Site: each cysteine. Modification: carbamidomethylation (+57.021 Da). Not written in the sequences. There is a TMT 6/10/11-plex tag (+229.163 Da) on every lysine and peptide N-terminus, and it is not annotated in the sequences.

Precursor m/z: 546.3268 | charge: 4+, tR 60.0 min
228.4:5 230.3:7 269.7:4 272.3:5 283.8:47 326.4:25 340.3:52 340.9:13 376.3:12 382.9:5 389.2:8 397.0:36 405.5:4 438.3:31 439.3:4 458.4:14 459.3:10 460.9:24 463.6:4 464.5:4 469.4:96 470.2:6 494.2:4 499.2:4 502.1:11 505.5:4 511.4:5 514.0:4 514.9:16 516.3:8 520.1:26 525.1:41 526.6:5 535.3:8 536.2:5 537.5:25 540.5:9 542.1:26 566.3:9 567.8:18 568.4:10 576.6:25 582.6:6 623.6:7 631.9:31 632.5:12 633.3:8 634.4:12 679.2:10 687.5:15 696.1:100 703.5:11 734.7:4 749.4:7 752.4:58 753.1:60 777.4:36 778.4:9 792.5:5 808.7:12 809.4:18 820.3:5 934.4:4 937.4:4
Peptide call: AHQILQQKPTQYLR (secure, 99%)
Modified residues: only the fixed ones | Elemental formula: C93[13C]8H166N26[15N]2O25 | Monoisotopic mass: 2181.2788 Da | Error: -0.3 ppm | Share of listed intensity explained: 60% | Cleavages seen: 7 of 13 | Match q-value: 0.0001 | Taxon: Mus musculus | Neutral mass: 2181.278 Da
Peak identities:
* 283.8 = b3++
* 340.3 = b4++
* 397.0 = b5++
* 438.3 = b2
* 439.3 = b2 iso1
* 460.9 = b6++
* 469.4 = b8+++
* 502.1 = y10+++ or b9+++
* 525.1 = b7++
* 542.1 = prec-H2O++++
* 566.3 = b3
* 567.8 = y7++
* 631.9 = y8++
* 679.2 = b4
* 696.1 = y9++
* 703.5 = b8++
* 752.4 = y10++ or b9++
* 777.4 = y6
* 778.4 = y6 iso1
* 792.5 = b5
* 809.4 = y11++

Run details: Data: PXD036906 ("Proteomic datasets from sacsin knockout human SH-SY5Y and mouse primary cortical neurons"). Sample from Mus musculus. Digested with trypsin. Fragmentation technique: CID. Fragment tolerance: 0.5 m/z.